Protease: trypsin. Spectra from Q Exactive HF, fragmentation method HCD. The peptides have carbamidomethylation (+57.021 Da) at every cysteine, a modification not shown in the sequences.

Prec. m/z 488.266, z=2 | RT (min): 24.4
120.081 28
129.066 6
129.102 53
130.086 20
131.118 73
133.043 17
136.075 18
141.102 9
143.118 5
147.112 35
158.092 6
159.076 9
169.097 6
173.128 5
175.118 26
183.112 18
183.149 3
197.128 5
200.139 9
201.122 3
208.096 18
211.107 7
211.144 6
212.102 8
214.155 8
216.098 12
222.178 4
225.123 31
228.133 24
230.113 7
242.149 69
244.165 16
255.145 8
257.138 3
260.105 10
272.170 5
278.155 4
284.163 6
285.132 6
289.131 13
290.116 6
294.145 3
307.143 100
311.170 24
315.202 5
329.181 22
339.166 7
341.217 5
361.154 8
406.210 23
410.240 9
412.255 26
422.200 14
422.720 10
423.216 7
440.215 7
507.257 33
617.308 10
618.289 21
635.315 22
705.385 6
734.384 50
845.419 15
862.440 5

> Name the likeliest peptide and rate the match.
LQVQTVCK - firm, 99%

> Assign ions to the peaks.
| m/z | ion |
|---|---|
| 129.102 | y1-H2O+ |
| 130.086 | y1-NH3+ |
| 133.043 | immonium C(cam) |
| 147.112 | y1+ |
| 173.128 | int. TV-CO |
| 183.112 | int. TV-H2O |
| 200.139 | int. QV-CO |
| 201.122 | int. TV |
| 212.102 | int. QT-H2O |
| 214.155 | a2+ |
| 225.123 | b2-NH3+ |
| 228.133 | int. QV |
| 230.113 | int. QT |
| 242.149 | b2+ |
| 260.105 | int. VC |
| 289.131 | y2-H2O+ |
| 290.116 | y2-NH3+ |
| 307.143 | y2+ |
| 311.170 | int. VQT-H2O |
| 329.181 | int. VQT |
| 341.217 | b3+ |
| 361.154 | int. TVC |
| 406.210 | y3+ |
| 422.720 | y7-H2O++ |
| 423.216 | y7-NH3++ |
| 507.257 | y4+ |
| 617.308 | y5-H2O+ |
| 618.289 | y5-NH3+ |
| 635.315 | y5+ |
| 734.384 | y6+ |
| 845.419 | y7-NH3+ |
| 862.440 | y7+ |

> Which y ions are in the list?
y1, y2, y3, y4, y5, y6 and y7.

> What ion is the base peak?
The peak at m/z 307.143 is the ion y2+, which here means the last 2 residues (CK), charge 1+.